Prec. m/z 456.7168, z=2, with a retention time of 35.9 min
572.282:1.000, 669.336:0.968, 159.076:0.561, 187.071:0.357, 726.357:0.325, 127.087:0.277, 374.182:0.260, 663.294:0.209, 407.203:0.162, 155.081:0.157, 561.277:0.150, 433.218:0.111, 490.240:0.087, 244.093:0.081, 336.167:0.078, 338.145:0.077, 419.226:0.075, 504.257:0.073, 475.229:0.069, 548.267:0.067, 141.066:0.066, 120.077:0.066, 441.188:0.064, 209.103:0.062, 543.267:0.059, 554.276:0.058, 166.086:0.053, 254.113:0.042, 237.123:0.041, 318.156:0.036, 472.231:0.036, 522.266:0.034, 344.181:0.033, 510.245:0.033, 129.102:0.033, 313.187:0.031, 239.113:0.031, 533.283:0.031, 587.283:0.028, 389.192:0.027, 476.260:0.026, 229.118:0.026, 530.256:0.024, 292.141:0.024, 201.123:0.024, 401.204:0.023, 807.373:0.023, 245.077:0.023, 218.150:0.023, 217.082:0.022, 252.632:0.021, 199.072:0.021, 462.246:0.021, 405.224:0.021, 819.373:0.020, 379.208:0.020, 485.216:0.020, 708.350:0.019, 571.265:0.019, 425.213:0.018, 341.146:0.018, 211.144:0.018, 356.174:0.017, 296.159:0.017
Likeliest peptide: DAGPPTHAF, near certain
Theoretical neutral mass: 911.4137 Da | Mass error: +5.8 ppm | Backbone bonds with an ion: 7 of 8 | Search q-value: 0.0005 | Observed mass: 911.419 Da | Residues the ladder does not order: D1-A2
Interpreted peaks: y5 572.282, y6 669.336, a2 159.076, b2 187.071, y7 726.357, int. GP-CO 127.087, y3 374.182, int. PTHA 407.203, int. GP 155.081, int. PPTH 433.218, b3 244.093, int. PTH 336.167, int. PPTHA 504.257, y4 475.229, int. HA 209.103, y5-H2O 554.276, y1 166.086, y2 237.123, int. PTH-H2O 318.156, int. TH 239.113, y7-H2O 708.350, b4 341.146, y3-H2O 356.174, int. PPT 296.159

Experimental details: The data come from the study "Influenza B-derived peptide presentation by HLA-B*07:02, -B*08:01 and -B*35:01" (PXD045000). The sample under study is from Homo sapiens. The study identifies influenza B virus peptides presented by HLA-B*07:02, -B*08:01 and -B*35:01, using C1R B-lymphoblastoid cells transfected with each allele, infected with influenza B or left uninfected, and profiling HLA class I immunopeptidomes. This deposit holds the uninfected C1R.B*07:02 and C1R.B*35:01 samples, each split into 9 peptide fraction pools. Experimental condition: strain: C1R.B*35:01; material: B-lymphoblastoid cells; genotype: transfected with HLA-B*35:01; treatment: uninfected; extract: HLA class I peptides immunopurified with W6/32 antibody; fraction: pool 2. Measurement was carried out with no protease digestion. Note that the instrument was Q Exactive.